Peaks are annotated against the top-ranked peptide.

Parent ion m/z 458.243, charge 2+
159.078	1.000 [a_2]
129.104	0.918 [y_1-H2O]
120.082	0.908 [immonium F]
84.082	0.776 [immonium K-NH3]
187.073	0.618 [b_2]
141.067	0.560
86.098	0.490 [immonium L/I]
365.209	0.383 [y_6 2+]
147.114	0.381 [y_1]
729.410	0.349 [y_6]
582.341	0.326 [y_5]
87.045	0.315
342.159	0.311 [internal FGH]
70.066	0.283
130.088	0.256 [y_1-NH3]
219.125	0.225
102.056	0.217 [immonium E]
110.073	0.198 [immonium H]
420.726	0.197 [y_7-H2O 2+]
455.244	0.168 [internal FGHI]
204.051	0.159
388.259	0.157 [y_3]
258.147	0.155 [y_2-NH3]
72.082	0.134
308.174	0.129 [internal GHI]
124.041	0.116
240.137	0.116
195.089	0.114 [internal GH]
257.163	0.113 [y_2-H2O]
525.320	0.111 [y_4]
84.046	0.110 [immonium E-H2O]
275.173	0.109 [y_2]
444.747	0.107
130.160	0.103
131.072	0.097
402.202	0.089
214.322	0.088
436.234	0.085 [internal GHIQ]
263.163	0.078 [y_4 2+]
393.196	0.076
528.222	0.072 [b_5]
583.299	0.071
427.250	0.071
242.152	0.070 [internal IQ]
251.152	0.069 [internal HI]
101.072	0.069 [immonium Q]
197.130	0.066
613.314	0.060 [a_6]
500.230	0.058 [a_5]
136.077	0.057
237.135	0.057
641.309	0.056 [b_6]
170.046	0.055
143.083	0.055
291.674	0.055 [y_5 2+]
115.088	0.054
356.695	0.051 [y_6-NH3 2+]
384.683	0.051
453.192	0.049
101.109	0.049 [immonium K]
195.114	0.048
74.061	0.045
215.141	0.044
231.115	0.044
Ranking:
1) GEFGHIQK 99%
Backbone bonds with an ion: 6 of 7
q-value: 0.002
Protein's organism: Homo sapiens
Measured neutral mass: 914.471 Da
Residues whose order the peaks leave open: G1-E2

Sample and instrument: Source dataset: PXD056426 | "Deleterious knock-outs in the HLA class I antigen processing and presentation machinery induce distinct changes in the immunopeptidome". Taxon: Homo sapiens. Experimental condition: strain: HAP1; material: cultured cells; extract: HLA class I immunopeptides (W6/32 immunoprecipitation). No protease was added before measurement. Acquisition: HCD on Q Exactive HF.